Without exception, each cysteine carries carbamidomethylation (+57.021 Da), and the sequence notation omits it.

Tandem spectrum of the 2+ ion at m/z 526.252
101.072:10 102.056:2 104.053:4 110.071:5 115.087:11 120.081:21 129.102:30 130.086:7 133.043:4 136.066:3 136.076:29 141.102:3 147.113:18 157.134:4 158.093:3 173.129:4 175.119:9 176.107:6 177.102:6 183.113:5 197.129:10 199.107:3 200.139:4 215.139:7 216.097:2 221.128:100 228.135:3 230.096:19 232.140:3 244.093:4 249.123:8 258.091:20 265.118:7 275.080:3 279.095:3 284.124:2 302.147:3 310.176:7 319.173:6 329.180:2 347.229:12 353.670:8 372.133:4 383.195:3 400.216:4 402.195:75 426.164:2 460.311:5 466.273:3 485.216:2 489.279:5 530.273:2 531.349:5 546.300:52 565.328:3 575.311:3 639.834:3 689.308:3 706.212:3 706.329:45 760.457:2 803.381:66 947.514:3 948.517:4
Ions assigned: a2 at 221.128 | y8^2 at 402.195 | y8 at 803.381 | y6 at 546.300 | y7 at 706.329 | immonium F at 120.081 | PC internal at 258.091 | PC-CO internal at 230.096 | y1 at 175.119 | b2 at 249.123 | y7^2 at 353.670 | y3 at 319.173 | y5 at 489.279 | PCGG internal at 372.133 | immonium C(cam) at 133.043 | GGI internal at 228.135 | y2 at 232.140 | y3-NH3 at 302.147 | y1-NH3 at 158.093 | y7-NH3 at 689.308 | CGG internal at 275.080 | PCGGI internal at 485.216
Possible identities:
#1 TFPCGGISGR (confidence 99%)
PTMs: only the fixed ones
Elemental formula: C44H70N14O14S
Matched intensity: 64%
Backbone bonds with an ion: 7 of 9
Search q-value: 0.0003
Organism: Salmo salar
Order not shown by the fragments: T1-F2, G6-I7

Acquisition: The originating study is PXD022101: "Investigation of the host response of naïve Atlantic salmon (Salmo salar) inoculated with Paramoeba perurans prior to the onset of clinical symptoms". Organism: Salmo salar. Experimental condition: material: blood serum. Protein cleavage by trypsin. These are HCD spectra acquired on Q Exactive.